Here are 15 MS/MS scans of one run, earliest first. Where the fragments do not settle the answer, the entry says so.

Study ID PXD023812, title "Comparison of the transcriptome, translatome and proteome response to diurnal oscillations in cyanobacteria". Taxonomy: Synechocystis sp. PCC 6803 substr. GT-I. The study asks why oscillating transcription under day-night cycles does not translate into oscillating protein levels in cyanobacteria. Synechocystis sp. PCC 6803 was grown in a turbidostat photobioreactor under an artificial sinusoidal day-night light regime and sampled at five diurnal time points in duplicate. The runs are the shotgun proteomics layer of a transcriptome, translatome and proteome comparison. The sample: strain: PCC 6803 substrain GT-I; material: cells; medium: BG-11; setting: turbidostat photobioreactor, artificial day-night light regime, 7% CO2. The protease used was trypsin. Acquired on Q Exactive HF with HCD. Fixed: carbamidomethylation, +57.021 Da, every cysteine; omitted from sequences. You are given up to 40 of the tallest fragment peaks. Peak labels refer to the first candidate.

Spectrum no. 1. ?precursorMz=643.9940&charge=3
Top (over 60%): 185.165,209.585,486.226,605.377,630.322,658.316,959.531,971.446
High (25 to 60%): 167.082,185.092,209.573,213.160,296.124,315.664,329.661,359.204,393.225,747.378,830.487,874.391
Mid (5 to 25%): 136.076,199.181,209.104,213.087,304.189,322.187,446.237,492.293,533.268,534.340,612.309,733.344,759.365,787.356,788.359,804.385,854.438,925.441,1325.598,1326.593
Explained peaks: 359.204 [y3] | 446.237 [y4] | 533.268 [y5] | 630.322 [y6] | 315.664 [y6^2] | 759.365 [y7] | 874.391 [y8] | 971.446 [y9] | 486.226 [y9^2] | 1325.598 [y13] | 213.160 [b2] | 534.340 [b5] | 605.377 [b6] | 830.487 [b9] | 959.531 [b10] | 612.309 [y6-18] | 185.165 [a2] | 167.082 [internal PS-18] | 185.092 [internal PS] | 209.104 [internal AH] | 213.087 [internal PS[Formyl]] | 322.187 [internal LAH] | 393.225 [internal LAHA]
Matches: {"IVLAHAPGAEPS[Formyl]EPSSPSR": 0.85}
Taxon: Synechocystis sp.; Neutral mass: 1928.960 Da

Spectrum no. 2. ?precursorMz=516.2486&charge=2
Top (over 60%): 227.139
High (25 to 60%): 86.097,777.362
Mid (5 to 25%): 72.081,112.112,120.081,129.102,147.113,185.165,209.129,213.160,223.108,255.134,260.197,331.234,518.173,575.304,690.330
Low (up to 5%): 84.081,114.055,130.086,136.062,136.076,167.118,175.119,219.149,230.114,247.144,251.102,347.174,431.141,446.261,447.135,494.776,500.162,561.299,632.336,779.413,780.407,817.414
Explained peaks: 147.113 [y1] | 260.197 [y2] | 331.234 [y3] | 446.261 [y4] | 575.304 [y5] | 690.330 [y6] | 777.362 [y7] | 255.134 [b2] | 129.102 [y1-18] | 130.086 [y1-17] | 114.055 [a1] | 227.139 [a2] | 431.141 [internal DEDA] | 447.135 [internal SDED] | 84.081 [immonium K-17] | 86.097 [immonium L/I]
Matches: {"[Delta:H(2)C(2)]-DLSDEDALK": 0.80}
Neutral mass: 1030.483 Da

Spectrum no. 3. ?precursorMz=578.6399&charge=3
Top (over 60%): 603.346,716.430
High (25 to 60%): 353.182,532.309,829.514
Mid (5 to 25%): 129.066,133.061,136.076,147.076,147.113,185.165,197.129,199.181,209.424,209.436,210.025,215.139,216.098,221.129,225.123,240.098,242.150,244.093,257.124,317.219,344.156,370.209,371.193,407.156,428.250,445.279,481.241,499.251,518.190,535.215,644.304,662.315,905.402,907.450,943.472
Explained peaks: 147.113 [y1] | 317.219 [y3] | 445.279 [y4] | 532.309 [y5] | 603.346 [y6] | 716.430 [y7] | 829.514 [y8] | 371.193 [b3] | 499.251 [b4] | 662.315 [b5] | 905.402 [b7] | 428.250 [y4-17] | 225.123 [b2-18] | 353.182 [b3-18] | 481.241 [b4-18] | 644.304 [b5-18] | 215.139 [a2] | 216.098 [internal SQ] | 242.150 [internal IQ] | 244.093 [internal N[Deamidated]Q] | 257.124 [internal QQ] | 344.156 [internal ASQG] | 370.209 [internal IQQ] | 407.156 [internal QYN[Deamidated]] | 535.215 [internal QQYN[Deamidated]] | 136.076 [immonium Y]
Matches: {"EIQQYN[Deamidated]QILASQGLK": 0.85, "EIQQYNQ[Deamidated]ILASQGLK": 0.15}
The fragments leave the site open.
Taxon: Synechocystis sp.; Neutral mass: 1732.898 Da

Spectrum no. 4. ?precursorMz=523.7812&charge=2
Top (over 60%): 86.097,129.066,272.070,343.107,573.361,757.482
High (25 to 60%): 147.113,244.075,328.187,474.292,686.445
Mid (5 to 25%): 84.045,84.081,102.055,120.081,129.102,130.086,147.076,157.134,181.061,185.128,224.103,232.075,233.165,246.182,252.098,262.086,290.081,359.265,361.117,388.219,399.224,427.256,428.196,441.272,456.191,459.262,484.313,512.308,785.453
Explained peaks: 147.113 [y1] | 246.182 [y2] | 359.265 [y3] | 474.292 [y4] | 573.361 [y5] | 686.445 [y6] | 757.482 [y7] | 459.262 [y8^2] | 290.081 [b2] | 361.117 [b3] | 129.102 [y1-18] | 130.086 [y1-17] | 272.070 [b2-18] | 343.107 [b3-18] | 456.191 [b4-18] | 102.055 [a1] | 262.086 [a2] | 157.134 [internal AI-28] | 185.128 [internal AI] | 232.075 [internal CA] | 328.187 [internal IVD] | 399.224 [internal AIVD] | 427.256 [internal VDLV] | 441.272 [internal IVDL] | 84.045 [immonium E-18] | 84.081 [immonium K-17] | 86.097 [immonium L/I]
Matches: {"ECAIVDLVK": 0.99}
Taxon: Synechocystis sp.; Neutral mass: 1045.548 Da

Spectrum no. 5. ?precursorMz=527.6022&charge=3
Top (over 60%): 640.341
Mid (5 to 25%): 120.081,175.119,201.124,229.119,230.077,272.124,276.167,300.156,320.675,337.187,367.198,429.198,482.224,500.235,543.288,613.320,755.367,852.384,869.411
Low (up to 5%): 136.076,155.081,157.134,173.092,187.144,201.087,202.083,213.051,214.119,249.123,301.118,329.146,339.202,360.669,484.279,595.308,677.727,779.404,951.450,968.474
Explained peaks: 175.119 [y1] | 276.167 [y2] | 543.288 [y5] | 640.341 [y6] | 320.675 [y6^2] | 755.367 [y7] | 869.411 [y8] | 968.474 [y9] | 201.087 [b2] | 272.124 [b3] | 500.235 [b5] | 613.320 [b6] | 852.384 [y8-17] | 951.450 [y9-17] | 367.198 [b4-18] | 482.224 [b5-18] | 595.308 [b6-18] | 173.092 [a2] | 201.124 [internal LD-28] | 202.083 [internal ND-28] | 214.119 [internal VN] | 229.119 [internal LD] | 230.077 [internal ND] | 300.156 [internal ALD] | 329.146 [internal VND]
Matches: {"EAALDIVNDPN[Ammonia-loss]GITR": 0.70}
Neutral mass: 1579.785 Da

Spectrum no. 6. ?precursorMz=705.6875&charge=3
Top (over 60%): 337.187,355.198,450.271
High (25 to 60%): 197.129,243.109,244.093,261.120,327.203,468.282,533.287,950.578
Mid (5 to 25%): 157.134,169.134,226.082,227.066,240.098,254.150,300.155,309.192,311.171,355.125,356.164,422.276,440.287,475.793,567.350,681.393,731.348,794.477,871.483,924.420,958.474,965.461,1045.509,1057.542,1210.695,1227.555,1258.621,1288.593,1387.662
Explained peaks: 261.120 [y2] | 197.129 [b2] | 254.150 [b3] | 355.198 [b4] | 468.282 [b5] | 567.350 [b6] | 681.393 [b7] | 794.477 [b8] | 950.578 [b9] | 475.793 [b9^2] | 1210.695 [b11] | 243.109 [y2-18] | 244.093 [y2-17] | 337.187 [b4-18] | 450.271 [b5-18] | 169.134 [a2] | 327.203 [a4] | 440.287 [a5]
Matches: {"[Delta:H(2)C(2)]-LGGTIVNIRPYQADSNEQN": 0.90}
Taxon: Synechocystis sp.; Neutral mass: 2114.041 Da

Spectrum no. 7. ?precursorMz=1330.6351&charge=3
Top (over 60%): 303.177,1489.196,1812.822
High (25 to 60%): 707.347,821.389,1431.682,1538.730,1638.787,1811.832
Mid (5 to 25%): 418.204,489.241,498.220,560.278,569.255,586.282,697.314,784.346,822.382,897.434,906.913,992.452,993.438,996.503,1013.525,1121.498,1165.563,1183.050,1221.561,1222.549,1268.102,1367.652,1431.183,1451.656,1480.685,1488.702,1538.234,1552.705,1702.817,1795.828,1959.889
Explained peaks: 303.177 [y2] | 418.204 [y3] | 489.241 [y4] | 560.278 [y5] | 707.347 [y6] | 821.389 [y7] | 993.438 [y9] | 1121.498 [y10] | 1222.549 [y11] | 1451.656 [y13] | 1552.705 [y14] | 1812.822 [y16] | 906.913 [y16^2] | 1959.889 [y17] | 1183.050 [y20^2] | 1268.102 [y22^2] | 1367.652 [y24^2] | 1431.682 [y26^2] | 1489.196 [y27^2] | 1538.730 [y28^2] | 1638.787 [y30^2] | 1702.817 [y31^2] | 586.282 [b6] | 1013.525 [b10] | 1480.685 [y27-17^2] | 498.220 [b5-17] | 569.255 [b6-17] | 697.314 [b7-17] | 784.346 [b8-17] | 897.434 [b9-17] | 996.503 [b10-17]
Matches: {"ALTDNAQSLVN[Deamidated]GAAQAVYNKFPYTTQTQGN[Deamidated]NFAADQR": 0.65, "ALTDNAQSLVN[Deamidated]GAAQAVYNKFPYTTQTQGNN[Deamidated]FAADQR": 0.30}
The fragments leave the site open.
Taxon: Synechocystis sp.; Neutral mass: 3988.883 Da

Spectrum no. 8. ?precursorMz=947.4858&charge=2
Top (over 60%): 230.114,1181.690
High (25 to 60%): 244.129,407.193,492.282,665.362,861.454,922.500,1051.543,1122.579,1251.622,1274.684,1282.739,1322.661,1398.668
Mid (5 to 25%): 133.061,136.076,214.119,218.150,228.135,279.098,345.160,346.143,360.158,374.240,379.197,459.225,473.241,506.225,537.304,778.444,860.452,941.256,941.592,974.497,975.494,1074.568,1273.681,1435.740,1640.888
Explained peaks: 218.150 [y2] | 374.240 [y4] | 537.304 [y5] | 665.362 [y7] | 778.444 [y8] | 922.500 [y10] | 1051.543 [y11] | 1122.579 [y12] | 1251.622 [y13] | 1322.661 [y14] | 1435.740 [y15] | 346.143 [b3] | 459.225 [b4] | 228.135 [internal GVA] | 360.158 [internal N[Deamidated]ML] | 473.241 [internal N[Deamidated]MLL] | 136.076 [immonium Y]
Matches: {"VN[Deamidated]MLLAEAEGSLGAYGVAK": 0.65}
Neutral mass: 1892.957 Da

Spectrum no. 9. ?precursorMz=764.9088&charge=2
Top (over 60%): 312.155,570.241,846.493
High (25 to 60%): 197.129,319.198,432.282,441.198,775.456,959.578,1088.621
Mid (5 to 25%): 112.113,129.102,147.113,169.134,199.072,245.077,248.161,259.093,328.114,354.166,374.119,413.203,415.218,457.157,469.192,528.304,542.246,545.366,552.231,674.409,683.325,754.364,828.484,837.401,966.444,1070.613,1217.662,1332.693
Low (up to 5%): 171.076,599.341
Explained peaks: 147.113 [y1] | 248.161 [y2] | 319.198 [y3] | 432.282 [y4] | 545.366 [y5] | 674.409 [y6] | 775.456 [y7] | 846.493 [y8] | 959.578 [y9] | 1088.621 [y10] | 1217.662 [y11] | 1332.693 [y12] | 197.129 [b2] | 312.155 [b3] | 441.198 [b4] | 570.241 [b5] | 683.325 [b6] | 754.364 [b7] | 129.102 [y1-18] | 828.484 [y8-18] | 1070.613 [y10-18] | 552.231 [b5-18] | 837.401 [b8-18] | 966.444 [b9-18] | 112.113 [a1] | 169.134 [a2] | 413.203 [a4] | 542.246 [a5] | 245.077 [internal DE] | 259.093 [internal EE] | 374.119 [internal DEE] | 415.218 [internal ELAT]
Matches: {"[Delta:H(2)C(2)]-LGDEELATEILATK": 0.90}
Taxon: Synechocystis sp.; Neutral mass: 1527.803 Da

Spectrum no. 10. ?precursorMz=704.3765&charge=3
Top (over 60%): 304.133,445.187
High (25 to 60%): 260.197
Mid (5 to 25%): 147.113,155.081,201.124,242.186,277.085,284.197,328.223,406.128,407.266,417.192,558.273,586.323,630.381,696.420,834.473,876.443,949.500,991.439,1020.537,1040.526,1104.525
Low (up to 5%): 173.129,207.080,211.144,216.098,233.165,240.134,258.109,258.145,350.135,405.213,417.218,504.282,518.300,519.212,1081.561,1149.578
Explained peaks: 147.113 [y1] | 260.197 [y2] | 630.381 [y5] | 834.473 [y7] | 949.500 [y8] | 1020.537 [y9] | 1149.578 [y10] | 201.124 [b2] | 258.145 [b3] | 504.282 [b5] | 242.186 [y2-18] | 240.134 [b3-18] | 173.129 [a2] | 405.213 [internal TGVF]
Matches: {"VTGVFISQQEAN[Deamidated]GFLQELK with an M+2 precursor": 0.85, "VTGVFISQQEANGFLQELK with an M+3 precursor": 0.05}
The 1 Da shift has two readings: isotope or deamidation.
Taxon: Synechocystis sp.; Neutral mass: 2110.108 Da (M+2 peak)

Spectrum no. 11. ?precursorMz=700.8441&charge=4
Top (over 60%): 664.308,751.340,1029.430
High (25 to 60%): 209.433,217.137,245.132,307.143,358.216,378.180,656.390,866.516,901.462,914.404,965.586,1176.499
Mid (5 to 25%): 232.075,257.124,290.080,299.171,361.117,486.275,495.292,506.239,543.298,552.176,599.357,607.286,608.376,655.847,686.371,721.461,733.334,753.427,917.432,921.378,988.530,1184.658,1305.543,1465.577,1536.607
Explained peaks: 307.143 [y2] | 378.180 [y3] | 506.239 [y4] | 607.286 [y5] | 664.308 [y6] | 751.340 [y7] | 914.404 [y8] | 1029.430 [y9] | 1176.499 [y10] | 1305.543 [y11] | 1465.577 [y12] | 1536.607 [y13] | 245.132 [b2] | 358.216 [b3] | 599.357 [b6] | 753.427 [b8] | 866.516 [b9] | 965.586 [b10] | 733.334 [y7-18] | 217.137 [a2] | 232.075 [internal AC] | 257.124 [internal GQA] | 290.080 [internal CE] | 299.171 [internal IGQ] | 361.117 [internal ACE] | 552.176 [internal CEFD] | 608.376 [internal PIVIGQ]
Matches: {"IMILGAGPIVIGQACEFDYSGTQACK with an M+1 precursor": 0.99}
Taxon: Synechocystis sp.; Neutral mass: 2799.347 Da (M+1 peak)

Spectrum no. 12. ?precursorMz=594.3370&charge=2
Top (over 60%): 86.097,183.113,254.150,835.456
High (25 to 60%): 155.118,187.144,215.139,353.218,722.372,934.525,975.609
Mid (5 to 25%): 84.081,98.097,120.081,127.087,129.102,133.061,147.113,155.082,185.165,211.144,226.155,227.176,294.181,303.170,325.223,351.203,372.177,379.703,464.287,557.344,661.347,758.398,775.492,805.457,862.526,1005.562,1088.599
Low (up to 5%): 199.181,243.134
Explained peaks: 147.113 [y1] | 294.181 [y2] | 351.203 [y3] | 464.287 [y4] | 722.372 [y6] | 835.456 [y7] | 934.525 [y8] | 1005.562 [y9] | 183.113 [b2] | 254.150 [b3] | 353.218 [b4] | 129.102 [y1-18] | 98.097 [a1] | 155.118 [a2] | 226.155 [a3] | 325.223 [a4] | 215.139 [internal IE-28] | 243.134 [internal IE] | 372.177 [internal IEE] | 84.081 [immonium K-17] | 86.097 [immonium L/I] | 120.081 [immonium F]
Matches: {"[Delta:H(2)C(2)]-VGAVIEELGFK": 0.60}
Neutral mass: 1186.659 Da

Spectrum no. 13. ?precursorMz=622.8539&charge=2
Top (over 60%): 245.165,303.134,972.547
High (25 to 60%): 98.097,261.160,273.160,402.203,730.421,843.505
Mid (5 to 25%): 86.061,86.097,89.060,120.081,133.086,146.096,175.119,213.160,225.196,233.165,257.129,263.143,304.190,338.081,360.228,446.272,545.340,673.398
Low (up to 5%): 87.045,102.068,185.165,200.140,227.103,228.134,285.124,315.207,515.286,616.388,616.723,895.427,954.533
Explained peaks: 175.119 [y1] | 446.272 [y4] | 545.340 [y5] | 673.398 [y6] | 730.421 [y7] | 843.505 [y8] | 972.547 [y9] | 273.160 [b2] | 402.203 [b3] | 515.286 [b4] | 954.533 [y9-18] | 146.096 [a1] | 245.165 [a2] | 200.140 [internal QV-28] | 228.134 [internal QV] | 86.097 [immonium L/I] | 120.081 [immonium F]
Matches: {"[Delta:H(2)C(2)]-FVELGQVSAIR": 0.60}
Neutral mass: 1243.693 Da

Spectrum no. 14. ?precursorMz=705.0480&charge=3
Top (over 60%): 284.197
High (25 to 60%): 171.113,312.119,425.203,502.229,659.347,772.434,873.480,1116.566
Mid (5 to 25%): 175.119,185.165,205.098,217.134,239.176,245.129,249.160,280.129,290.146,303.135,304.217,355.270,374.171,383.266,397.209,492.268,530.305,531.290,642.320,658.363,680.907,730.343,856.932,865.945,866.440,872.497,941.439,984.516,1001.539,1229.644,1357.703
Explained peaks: 175.119 [y1] | 290.146 [y2] | 531.290 [y4] | 659.347 [y5] | 772.434 [y6] | 873.480 [y7] | 1001.539 [y8] | 1116.566 [y9] | 1229.644 [y10] | 1357.703 [y11] | 865.945 [y14^2] | 171.113 [b2] | 284.197 [b3] | 383.266 [b4] | 642.320 [y5-17] | 984.516 [y8-17] | 492.268 [y8-18^2] | 856.932 [y14-18^2] | 355.270 [a4] | 217.134 [internal PF-28] | 245.129 [internal PF] | 374.171 [internal PFE] | 502.229 [internal PFEQ] | 730.343 [internal PFEQLN[Deamidated]] | 866.440 [y14^2+i]
Matches: {"AVIVPFEQLN[Deamidated]QTLQQIN[Deamidated]R": 0.98}
Taxon: Synechocystis sp.; Neutral mass: 2112.122 Da

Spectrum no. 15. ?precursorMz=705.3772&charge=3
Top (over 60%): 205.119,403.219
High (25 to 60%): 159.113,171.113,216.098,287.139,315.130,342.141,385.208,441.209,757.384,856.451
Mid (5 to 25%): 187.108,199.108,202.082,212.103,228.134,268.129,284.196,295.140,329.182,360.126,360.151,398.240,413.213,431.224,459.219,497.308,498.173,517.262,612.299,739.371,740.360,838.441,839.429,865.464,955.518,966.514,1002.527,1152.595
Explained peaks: 205.119 [y2] | 403.219 [y4] | 517.262 [y5] | 360.151 [b4] | 459.219 [b5] | 757.384 [b9] | 856.451 [b10] | 955.518 [b11] | 187.108 [y2-18] | 385.208 [y4-18] | 342.141 [b4-18] | 441.209 [b5-18] | 612.299 [b7-17] | 739.371 [b9-18] | 740.360 [b9-17] | 838.441 [b10-18] | 839.429 [b10-17] | 1152.595 [b13-18] | 431.224 [a5] | 171.113 [internal GL] | 199.108 [internal PT] | 202.082 [internal SN] | 212.103 [internal NP] | 216.098 [internal SQ] | 228.134 [internal GLG] | 315.130 [internal AEN] | 329.182 [internal SQL]
Matches: {"ASNSVGLGAVVSQLLAENPTSV with an M+1 precursor": 0.90}
Taxon: Synechocystis sp.; Neutral mass: 2113.110 Da (M+1 peak)